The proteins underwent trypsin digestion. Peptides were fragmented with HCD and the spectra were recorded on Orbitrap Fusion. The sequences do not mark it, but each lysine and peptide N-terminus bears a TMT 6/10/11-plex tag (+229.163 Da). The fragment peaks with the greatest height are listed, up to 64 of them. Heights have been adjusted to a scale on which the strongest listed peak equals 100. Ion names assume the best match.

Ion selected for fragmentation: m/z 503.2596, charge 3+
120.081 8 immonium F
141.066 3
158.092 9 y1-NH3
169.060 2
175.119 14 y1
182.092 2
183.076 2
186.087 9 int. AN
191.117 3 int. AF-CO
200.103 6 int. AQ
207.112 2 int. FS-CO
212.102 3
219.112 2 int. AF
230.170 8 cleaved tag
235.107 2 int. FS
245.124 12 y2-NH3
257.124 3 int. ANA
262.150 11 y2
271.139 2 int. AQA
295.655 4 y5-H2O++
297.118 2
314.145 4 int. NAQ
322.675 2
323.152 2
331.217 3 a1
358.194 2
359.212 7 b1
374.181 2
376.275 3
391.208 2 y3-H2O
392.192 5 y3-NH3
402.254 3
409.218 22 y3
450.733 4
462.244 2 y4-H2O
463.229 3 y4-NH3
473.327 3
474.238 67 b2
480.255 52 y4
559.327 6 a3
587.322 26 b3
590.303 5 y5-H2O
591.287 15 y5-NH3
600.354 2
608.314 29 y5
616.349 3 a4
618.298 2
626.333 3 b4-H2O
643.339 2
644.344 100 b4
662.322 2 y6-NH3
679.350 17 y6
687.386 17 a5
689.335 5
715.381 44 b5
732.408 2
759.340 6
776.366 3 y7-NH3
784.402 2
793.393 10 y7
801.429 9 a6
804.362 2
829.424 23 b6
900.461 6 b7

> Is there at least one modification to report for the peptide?
Negative.

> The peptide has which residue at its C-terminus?
R = arginine.

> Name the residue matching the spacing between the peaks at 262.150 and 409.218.
Peak-to-peak difference 147.068; matches phenylalanine (F), residue mass 147.068.

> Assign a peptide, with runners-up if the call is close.
EDLGANAQAFSR
How sure: confident

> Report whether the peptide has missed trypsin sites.
There are none.